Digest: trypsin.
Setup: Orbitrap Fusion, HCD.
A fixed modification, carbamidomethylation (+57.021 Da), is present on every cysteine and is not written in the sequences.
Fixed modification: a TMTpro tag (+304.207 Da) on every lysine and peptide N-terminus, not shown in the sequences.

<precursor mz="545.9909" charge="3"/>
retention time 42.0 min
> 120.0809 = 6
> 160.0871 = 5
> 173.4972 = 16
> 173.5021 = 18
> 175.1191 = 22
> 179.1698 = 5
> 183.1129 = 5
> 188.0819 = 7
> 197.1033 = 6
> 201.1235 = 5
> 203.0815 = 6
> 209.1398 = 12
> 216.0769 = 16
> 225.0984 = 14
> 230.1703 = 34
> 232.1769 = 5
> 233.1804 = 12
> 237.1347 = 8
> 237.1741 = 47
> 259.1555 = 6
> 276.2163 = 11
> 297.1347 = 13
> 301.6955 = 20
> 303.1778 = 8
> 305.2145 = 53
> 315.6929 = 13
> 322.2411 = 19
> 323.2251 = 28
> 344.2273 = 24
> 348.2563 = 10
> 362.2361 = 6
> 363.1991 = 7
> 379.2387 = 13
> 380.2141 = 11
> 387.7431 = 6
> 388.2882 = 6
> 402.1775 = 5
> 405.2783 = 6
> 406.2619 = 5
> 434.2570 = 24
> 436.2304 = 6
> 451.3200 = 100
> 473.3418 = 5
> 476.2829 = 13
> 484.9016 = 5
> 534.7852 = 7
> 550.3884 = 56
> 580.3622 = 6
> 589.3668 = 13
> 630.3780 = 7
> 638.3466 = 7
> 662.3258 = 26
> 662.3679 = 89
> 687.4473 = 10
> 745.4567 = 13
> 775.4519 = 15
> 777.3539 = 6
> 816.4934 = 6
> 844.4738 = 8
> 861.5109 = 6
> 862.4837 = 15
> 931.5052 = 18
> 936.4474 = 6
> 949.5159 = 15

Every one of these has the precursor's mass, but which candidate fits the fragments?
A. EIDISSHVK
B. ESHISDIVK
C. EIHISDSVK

Option A: EIDISSHVK. Looking at matched b and y ions, we get 11 for A, 3 for B and 3 for C.

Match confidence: secure, 99%
Assignments: y1 451.3200, y2 550.3884, y3 687.4473, y3(2+) 344.2273, y4(2+) 387.7431, y5 861.5109, b1 434.2570, b3 662.3679, b4 775.4519, b5 862.4837, b6 949.5159, b5-H2O 844.4738, b6-H2O 931.5052, b7-H2O(2+) 534.7852, a1 406.2619, intact tag 305.2145